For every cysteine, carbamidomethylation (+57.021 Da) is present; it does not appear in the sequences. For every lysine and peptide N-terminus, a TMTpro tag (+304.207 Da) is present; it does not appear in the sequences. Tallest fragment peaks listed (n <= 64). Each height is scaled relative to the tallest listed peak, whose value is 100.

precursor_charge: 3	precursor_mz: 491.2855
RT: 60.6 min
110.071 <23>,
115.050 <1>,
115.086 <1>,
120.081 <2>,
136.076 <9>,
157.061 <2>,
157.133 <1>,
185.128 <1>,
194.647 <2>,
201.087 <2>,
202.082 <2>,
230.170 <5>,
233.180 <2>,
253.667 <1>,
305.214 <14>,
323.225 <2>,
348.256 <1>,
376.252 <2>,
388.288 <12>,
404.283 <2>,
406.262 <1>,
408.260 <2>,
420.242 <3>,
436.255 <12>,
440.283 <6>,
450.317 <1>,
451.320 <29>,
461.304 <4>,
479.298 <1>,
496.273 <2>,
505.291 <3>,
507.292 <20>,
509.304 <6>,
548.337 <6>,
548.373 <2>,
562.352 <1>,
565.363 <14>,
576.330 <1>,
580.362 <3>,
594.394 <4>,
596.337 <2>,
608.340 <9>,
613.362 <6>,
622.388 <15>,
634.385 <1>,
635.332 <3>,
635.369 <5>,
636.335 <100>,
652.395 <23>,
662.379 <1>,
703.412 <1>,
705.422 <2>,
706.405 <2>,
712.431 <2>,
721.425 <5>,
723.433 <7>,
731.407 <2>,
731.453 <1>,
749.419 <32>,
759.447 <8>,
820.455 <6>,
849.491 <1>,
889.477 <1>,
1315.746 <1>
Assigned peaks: 451.320: y1; 565.363: y2; 652.395: y3; 723.433: y4; 436.255: b1; 507.292: b2; 636.335: b3; 749.419: b4; 820.455: b5; 548.337: y2-NH3; 634.385: y3-H2O; 635.369: y3-NH3; 705.422: y4-H2O; 706.405: y4-NH3; 731.407: b4-H2O; 889.477: b6-H2O; 408.260: a1; 479.298: a2; 608.340: a3; 721.425: a4; 157.133: internal LA-CO; 185.128: internal LA; 201.087: internal AE; 202.082: internal SN; 305.214: whole tag
First choice: MAELASNK (99%)
Calculated monoisotopic mass: 1470.8361 Da; Share of listed intensity explained: 67%; Bond coverage: 7 of 7; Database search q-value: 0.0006; Protein: Spectrin beta chain (Sptbn1, A6JQC5); Residues: 1320-1327; Organism: Rattus norvegicus; Peptide ends: one end was not made by the enzyme; Residues whose order the peaks leave open: none

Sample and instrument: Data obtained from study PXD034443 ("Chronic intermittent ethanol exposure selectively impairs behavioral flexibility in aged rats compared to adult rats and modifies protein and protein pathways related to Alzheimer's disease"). Taxonomy: Rattus norvegicus. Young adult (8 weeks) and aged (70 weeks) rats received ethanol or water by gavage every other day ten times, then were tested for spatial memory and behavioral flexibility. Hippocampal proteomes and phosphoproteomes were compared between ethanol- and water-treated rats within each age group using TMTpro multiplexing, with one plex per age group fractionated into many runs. Experimental condition: material: hippocampus; time: young adult (8 weeks old at start); tmt mix: ethanol gavage and water gavage rats; fraction: 8. Enzyme used for proteolysis: trypsin. Instrument of acquisition: Q Exactive HF.